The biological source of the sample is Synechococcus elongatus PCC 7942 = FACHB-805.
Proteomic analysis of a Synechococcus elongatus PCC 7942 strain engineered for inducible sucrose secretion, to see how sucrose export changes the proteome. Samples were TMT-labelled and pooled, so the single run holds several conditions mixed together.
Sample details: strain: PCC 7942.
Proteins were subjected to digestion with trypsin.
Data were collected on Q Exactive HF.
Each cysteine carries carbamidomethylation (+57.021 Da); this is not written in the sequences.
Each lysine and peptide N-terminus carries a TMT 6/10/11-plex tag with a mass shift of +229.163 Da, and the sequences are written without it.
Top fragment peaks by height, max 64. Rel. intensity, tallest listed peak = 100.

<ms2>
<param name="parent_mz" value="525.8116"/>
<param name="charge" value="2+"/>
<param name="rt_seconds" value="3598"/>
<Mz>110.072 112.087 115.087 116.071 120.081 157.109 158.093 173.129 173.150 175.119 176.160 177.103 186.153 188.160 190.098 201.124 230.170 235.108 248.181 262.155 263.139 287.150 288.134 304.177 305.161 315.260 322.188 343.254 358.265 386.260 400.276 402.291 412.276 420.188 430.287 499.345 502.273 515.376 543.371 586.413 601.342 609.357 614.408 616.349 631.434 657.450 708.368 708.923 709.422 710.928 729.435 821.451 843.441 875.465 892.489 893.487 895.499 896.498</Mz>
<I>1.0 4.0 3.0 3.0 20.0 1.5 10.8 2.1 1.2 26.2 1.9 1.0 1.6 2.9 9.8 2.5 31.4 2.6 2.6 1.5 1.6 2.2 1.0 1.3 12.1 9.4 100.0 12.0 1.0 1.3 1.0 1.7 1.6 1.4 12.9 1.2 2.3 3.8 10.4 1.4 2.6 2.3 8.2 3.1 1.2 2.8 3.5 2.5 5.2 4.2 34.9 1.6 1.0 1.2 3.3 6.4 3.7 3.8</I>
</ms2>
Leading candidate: LSLADFR
Certainty: 0.99
Molecular formula: C45[13C]4H80N11[15N]O13
Theoretical neutral mass: 1049.6072 Da
Intensity explained: 78%
Cleavages seen: 6 of 6
Protein match: thioredoxin-dependent peroxiredoxin (Synpcc7942_0642, Q31QJ5)
Position in protein: 54-60
Protein's organism: Synechococcus elongatus
Neutral mass: 1049.609 Da
Order taken from the database: none
Peak labels: imm R-NH3 112.087, imm F 120.081, y(1)-H2O 157.109, y(1)-NH3 158.093, int(SL-CO) 173.129, y(1) 175.119, int(SL) 201.124, intact tag 230.170, y(2)-H2O 304.177, y(2)-NH3 305.161, a(1) 315.260, y(2) 322.188, b(1) 343.254, a(2) 402.291, b(2)-H2O 412.276, y(3)-NH3 420.188, b(2) 430.287, a(3) 515.376, b(3) 543.371, a(4) 586.413, b(4) 614.408, y(6) 708.368, b(5) 729.435